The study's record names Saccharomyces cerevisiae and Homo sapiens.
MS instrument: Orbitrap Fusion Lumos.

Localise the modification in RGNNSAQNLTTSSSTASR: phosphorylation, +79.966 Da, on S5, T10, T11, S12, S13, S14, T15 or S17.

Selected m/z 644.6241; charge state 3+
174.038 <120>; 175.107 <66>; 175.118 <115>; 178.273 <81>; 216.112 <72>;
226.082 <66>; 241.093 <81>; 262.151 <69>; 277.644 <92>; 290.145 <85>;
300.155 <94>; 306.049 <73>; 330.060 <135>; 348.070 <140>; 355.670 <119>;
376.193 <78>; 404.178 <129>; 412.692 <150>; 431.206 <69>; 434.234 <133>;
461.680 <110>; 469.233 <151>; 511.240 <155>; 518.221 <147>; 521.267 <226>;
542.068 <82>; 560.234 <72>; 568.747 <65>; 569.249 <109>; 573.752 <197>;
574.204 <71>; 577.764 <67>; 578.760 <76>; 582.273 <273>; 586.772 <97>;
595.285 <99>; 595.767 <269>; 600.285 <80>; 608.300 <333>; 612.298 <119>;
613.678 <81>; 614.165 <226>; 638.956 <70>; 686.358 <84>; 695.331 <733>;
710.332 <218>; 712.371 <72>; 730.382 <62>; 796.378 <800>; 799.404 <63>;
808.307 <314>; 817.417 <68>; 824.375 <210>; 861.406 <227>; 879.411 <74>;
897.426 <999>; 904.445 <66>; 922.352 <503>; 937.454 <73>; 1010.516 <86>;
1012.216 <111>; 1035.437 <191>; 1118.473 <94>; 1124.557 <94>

Modification site S5, peptide RGNNS(+79.97)AQNLTTSSSTASR. b7 at 808.307, y9 at 897.426 and b8 at 922.352: consistent with S5, not with T10. y8 at 796.378, y9 at 897.426 and b8 at 922.352: consistent with S5, not with T11. The fragment evidence, y7 at 695.331, y8 at 796.378 and y9 at 897.426, agrees with S5 but not with S12.

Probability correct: 99%
Interpreted peaks: {"175.118": "y1", "262.151": "y2", "355.670": "b7-H3PO4++", "412.692": "b8-H3PO4++", "434.234": "y4", "461.680": "b8++", "469.233": "b9-H3PO4++", "511.240": "b5-H3PO4", "518.221": "b9++", "521.267": "y5", "560.234": "b10-NH3++", "568.747": "b10++", "582.273": "b6-H3PO4", "608.300": "y6", "695.331": "y7", "710.332": "b7-H3PO4", "796.378": "y8", "808.307": "b7", "824.375": "b8-H3PO4", "897.426": "y9", "922.352": "b8", "937.454": "b9-H3PO4", "1010.516": "y10", "1035.437": "b9", "1118.473": "b10-H2O", "1124.557": "y11"}